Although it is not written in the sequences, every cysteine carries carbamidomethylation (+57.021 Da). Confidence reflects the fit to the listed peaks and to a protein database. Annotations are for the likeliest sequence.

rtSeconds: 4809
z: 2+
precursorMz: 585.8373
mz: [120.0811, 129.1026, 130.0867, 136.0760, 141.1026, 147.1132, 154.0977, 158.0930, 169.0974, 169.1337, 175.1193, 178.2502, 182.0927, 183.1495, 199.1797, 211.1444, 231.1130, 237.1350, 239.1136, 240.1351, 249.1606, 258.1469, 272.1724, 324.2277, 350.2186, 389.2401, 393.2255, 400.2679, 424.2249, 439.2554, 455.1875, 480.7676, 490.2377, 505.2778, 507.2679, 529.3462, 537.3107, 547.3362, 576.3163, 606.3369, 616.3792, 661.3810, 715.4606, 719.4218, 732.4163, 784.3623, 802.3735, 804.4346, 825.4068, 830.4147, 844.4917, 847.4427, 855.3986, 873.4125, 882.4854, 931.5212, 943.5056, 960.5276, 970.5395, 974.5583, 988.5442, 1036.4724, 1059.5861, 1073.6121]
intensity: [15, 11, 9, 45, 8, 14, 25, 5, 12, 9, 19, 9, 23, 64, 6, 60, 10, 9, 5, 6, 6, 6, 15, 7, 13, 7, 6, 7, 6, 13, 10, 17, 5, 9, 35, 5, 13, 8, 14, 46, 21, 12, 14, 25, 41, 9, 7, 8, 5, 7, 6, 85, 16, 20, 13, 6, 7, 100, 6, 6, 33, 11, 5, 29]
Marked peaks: 175.12 is y_1+ +R, 272.17 is y_2+ +P, 400.27 is y_3+ +K, 547.34 is y_4+ +F, 661.38 is y_5+ +N, 732.42 is y_6+ +A, 847.44 is y_7+ +D, 424.22 is y_7++, 960.53 is y_8+ +I, 480.77 is y_8++, 1073.61 is y_9+ +L, 537.31 is y_9++, 211.14 is b_2+ +PL, 324.23 is b_3+ +I, 439.26 is b_4+ +D, 158.09 is y_1-NH3+, 830.41 is y_7-NH3+, 943.51 is y_8-NH3+, 183.15 is a_2+, 120.08 is immonium F
Candidate peptides: {"PLIDANFKPR": "70%", "PIIDANFKPR": "25%"}

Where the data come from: The sample originates from Moorella thermoacetica ATCC 39073. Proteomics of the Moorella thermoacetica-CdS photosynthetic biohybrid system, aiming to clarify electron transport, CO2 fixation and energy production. Experimental condition: strain: ATCC 39073. enzyme=trypsin. The instrument in this experiment was Orbitrap Fusion Lumos; ions were fragmented by HCD.